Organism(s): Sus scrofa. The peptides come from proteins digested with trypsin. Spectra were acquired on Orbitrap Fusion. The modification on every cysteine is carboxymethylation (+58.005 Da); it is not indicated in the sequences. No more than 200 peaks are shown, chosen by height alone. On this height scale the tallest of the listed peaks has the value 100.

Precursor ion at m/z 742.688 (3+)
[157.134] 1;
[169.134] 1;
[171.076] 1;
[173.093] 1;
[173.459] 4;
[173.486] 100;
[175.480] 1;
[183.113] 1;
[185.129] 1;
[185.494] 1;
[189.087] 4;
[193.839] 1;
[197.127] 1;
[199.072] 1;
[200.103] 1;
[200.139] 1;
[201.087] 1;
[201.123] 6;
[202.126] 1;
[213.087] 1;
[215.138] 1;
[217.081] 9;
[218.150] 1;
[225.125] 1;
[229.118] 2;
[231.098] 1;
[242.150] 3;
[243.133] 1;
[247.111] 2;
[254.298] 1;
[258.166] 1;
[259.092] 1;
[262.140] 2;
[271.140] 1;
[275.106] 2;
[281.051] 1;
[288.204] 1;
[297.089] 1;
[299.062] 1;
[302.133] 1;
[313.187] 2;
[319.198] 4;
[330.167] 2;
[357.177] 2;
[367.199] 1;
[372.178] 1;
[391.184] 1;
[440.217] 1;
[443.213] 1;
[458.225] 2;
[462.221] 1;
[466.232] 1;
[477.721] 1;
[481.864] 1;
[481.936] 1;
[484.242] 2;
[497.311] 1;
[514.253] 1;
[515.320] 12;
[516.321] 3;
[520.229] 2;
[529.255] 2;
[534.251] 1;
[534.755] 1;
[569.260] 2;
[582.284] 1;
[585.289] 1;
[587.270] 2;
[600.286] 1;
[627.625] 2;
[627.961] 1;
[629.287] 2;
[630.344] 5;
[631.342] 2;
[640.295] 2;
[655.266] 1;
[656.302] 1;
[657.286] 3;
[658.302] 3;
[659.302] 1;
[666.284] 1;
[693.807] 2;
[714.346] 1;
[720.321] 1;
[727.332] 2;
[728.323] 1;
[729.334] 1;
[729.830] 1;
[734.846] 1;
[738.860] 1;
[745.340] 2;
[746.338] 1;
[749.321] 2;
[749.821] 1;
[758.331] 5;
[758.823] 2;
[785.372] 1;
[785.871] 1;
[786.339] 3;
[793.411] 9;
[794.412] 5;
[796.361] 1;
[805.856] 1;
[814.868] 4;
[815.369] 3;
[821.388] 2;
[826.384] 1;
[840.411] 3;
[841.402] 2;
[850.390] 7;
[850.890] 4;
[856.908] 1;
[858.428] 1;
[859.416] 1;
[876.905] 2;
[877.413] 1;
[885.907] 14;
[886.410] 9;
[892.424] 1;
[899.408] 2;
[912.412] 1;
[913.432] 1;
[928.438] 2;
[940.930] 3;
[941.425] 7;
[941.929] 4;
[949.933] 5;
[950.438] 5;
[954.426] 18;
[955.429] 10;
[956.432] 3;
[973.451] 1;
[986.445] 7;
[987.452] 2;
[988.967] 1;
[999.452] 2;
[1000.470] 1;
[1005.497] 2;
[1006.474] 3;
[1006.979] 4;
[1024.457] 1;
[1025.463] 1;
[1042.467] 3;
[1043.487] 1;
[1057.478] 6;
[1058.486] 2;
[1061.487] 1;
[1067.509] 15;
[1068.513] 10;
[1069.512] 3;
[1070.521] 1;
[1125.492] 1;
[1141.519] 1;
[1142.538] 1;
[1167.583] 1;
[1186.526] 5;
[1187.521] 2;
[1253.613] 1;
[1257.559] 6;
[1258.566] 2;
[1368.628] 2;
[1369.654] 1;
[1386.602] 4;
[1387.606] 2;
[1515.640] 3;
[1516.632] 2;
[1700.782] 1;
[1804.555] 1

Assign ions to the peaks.
200.139 (y2-H2O), 201.123 (a2), 202.126 (a2 M+1), 218.150 (y2), 229.118 (b2), 258.166 (y5++), 302.133 (internal TEA), 319.198 (y3), 357.177 (b3), 440.217 (b4-H2O), 458.225 (b4), 477.721 (y8++), 497.311 (y5-H2O), 515.320 (y5), 516.321 (y5 M+1), 534.251 (y9++), 569.260 (b5-H2O), 587.270 (b5), 630.344 (y6), 631.342 (y6 M+1), 640.295 (b6-H2O), 658.302 (b6), 659.302 (b6 M+1), 727.332 (b7-H2O), 745.340 (b7), 746.338 (b7 M+1), 793.411 (y7), 794.412 (y7 M+1), 840.411 (b8-H2O), 841.402 (b8-NH3), 858.428 (b8), 954.426 (y8), 955.429 (y8 M+1), 956.432 (y8 M+2), 973.451 (b9), 1042.467 (b10-H2O), 1067.509 (y9), 1068.513 (y9 M+1), 1069.512 (y9 M+2), 1070.521 (y9 M+3), 1142.538 (b11-NH3), 1253.613 (y11), 1368.628 (y12)

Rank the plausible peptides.
#1 DLQTEASLDSVLCYDPVTAK: confident